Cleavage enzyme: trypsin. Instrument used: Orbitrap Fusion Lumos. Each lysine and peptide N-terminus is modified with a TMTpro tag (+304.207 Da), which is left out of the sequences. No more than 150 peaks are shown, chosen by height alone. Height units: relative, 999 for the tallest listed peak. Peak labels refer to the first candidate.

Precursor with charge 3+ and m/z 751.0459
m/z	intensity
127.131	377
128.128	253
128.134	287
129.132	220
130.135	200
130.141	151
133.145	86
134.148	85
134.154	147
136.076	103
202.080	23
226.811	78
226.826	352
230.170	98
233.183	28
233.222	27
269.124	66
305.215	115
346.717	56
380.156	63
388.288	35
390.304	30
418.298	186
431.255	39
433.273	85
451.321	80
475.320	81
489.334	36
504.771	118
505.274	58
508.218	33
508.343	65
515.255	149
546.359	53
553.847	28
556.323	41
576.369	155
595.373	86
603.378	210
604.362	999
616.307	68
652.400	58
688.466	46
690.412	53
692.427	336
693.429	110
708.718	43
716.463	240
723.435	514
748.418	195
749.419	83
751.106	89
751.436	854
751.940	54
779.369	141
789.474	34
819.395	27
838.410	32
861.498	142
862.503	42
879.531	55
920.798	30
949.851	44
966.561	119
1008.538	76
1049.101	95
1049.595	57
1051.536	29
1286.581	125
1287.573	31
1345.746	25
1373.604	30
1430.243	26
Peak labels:
451.321 y1+
508.343 y2+
595.373 y3+
692.427 y4+
346.717 y4++
418.298 b1+
489.334 b2+
546.359 b3+
748.418 b5+
861.498 b6+
1008.538 b7+
1373.604 y10-NH3+
390.304 a1+
305.215 cleaved tag
127.131 reporter ion
128.128 reporter ion
128.134 reporter ion
129.132 reporter ion
130.135 reporter ion
130.141 reporter ion
133.145 reporter ion
134.148 reporter ion
134.154 reporter ion
693.429 y4+ isotope
749.419 b5+ isotope
862.503 b6+ isotope
Peptide: IAGSDIM(ox)MSDAM(ox)PSGK, moderate; else IAGSDIM(ox)M(ox)SDAMPSGK, very weak
The fragments leave the site open.